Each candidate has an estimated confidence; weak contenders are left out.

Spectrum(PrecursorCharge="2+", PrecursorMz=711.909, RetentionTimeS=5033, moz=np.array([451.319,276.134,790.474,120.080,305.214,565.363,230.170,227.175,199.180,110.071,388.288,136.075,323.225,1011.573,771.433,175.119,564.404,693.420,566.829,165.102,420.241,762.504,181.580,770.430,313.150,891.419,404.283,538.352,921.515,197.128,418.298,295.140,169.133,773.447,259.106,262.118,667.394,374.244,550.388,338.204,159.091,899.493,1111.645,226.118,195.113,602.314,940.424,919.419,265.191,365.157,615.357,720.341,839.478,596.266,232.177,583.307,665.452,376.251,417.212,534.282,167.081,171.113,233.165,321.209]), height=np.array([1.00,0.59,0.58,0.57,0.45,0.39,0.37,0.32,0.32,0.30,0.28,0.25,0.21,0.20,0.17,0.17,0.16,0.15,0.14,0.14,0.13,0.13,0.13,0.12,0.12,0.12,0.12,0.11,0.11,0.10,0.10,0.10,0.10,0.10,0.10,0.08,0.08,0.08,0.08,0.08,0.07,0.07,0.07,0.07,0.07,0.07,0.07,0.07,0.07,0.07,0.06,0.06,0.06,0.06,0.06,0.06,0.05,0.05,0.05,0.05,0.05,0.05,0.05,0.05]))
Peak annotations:
ion	m/z
y1 +K[TMTpro]	451.319
y2 +N	565.363
y3 +Q	693.420
y4 +P	790.474
y5 +M	921.515
b2 +LI	227.175
b3 +F	374.244
y4-17	773.447
a2	199.180
immonium F	120.080
tag ion	305.214
Peptide call: LIFQMPQNK[TMTpro] - 99%
Modified residues: a TMTpro tag on K9; Formula: C59[13C]7H108N14[15N]2O16S; Calculated monoisotopic mass: 1421.8025 Da; Explained intensity: 39%; Backbone bonds with an ion: 7 of 8; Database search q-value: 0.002

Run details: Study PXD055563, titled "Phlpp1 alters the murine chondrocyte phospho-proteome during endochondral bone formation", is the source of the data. Biological source: Mus musculus. Experimental condition: material: chondrocytes; extract: total protein (unenriched); fraction: 06. Digestion of the proteins employed trypsin. Analysis was carried out on Orbitrap Fusion Lumos.